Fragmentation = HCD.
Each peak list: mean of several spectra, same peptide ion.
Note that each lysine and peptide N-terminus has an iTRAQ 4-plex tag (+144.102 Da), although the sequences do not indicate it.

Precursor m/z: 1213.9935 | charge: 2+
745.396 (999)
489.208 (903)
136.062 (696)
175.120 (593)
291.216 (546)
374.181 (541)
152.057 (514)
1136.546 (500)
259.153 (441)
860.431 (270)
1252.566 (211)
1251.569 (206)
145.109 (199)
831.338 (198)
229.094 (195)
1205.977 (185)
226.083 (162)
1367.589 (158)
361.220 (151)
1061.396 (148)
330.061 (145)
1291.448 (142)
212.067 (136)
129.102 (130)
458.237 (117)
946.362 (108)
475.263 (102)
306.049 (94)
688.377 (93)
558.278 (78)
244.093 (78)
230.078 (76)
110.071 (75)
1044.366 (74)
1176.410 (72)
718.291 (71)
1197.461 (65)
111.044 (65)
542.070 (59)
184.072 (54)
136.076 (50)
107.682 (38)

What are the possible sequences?
#1 NDDNNNDDDDNYNGGGVNSVR (near certain)

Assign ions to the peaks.
y8 at 745.396, b3 at 489.208, y1 at 175.120, b2 at 374.181, y11 at 1136.546, b1 at 259.153, y12 isotope at 1252.566, y12 at 1251.569, intact tag at 145.109, b6 at 831.338, internal NN at 229.094, y3 at 361.220, b8 at 1061.396, b10 at 1291.448, y4-17 at 458.237, b7 at 946.362, y4 at 475.263, y7 at 688.377, internal DN at 230.078, b8-17 at 1044.366, b9 at 1176.410, imm(Y) at 136.076

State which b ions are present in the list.
b1, b2, b3, b6, b7, b8, b9 and b10.

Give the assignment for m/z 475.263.
That's y4 at m/z 475.263, in other words the last 4 residues (NSVR), charge 1+.

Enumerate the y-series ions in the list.
y1, y3, y4, y7, y8, y11 and y12.